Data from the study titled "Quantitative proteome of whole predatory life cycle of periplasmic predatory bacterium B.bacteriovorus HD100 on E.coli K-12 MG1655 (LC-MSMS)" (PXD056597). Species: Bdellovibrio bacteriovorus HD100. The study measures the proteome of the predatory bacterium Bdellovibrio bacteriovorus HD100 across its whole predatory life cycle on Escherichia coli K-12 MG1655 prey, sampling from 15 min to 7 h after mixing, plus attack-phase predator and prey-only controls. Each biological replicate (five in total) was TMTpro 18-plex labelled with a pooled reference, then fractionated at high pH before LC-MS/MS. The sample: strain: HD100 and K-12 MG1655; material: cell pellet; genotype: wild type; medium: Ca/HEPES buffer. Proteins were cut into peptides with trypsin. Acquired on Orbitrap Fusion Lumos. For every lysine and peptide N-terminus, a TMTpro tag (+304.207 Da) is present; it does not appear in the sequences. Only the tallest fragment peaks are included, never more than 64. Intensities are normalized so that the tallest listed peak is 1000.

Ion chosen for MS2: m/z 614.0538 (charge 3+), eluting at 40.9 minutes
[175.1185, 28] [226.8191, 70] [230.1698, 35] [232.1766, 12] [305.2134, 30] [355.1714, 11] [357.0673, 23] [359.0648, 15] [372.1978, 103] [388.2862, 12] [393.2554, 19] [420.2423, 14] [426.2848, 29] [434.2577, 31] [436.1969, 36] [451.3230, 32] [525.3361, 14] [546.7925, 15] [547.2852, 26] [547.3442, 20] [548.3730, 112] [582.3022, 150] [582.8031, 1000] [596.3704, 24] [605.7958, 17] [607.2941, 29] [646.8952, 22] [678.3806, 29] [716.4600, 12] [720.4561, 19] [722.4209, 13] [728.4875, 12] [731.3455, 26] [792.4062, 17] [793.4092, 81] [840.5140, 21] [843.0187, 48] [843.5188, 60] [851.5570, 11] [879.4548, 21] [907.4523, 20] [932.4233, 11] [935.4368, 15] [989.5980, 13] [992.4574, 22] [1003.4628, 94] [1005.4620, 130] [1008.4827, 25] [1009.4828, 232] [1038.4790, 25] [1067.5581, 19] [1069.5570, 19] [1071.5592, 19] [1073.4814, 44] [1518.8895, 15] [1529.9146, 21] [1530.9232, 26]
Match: KNPTAATPK
Confidence in the match: high
Calculated monoisotopic mass: 1839.1400 Da
Precursor error: -0.2 ppm
Intensity explained: 10%
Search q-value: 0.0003
From protein: Murein L,D-transpeptidase catalytic domain family protein (Bd2940, Q6MJ45)
Neutral mass: 1839.140 Da
Residues whose order the peaks leave open: K1-N2, P3-T4
Ion assignments: 548.3730: y2 | 451.3230: y1 | 305.2134: intact tag | 426.2848: b2++ | 596.3704: b6++ | 646.8952: b7++ | 720.4561: y4 | 525.3361: b4++ | 989.5980: y7 | 851.5570: b2
Likely interfering peptide: ELMDNM(ox)R [z=2] - 175.1185: y1 | 436.1969: y3 | 547.3442: b2 | 678.3806: b3 | 793.4092: b4 | 907.4523: b5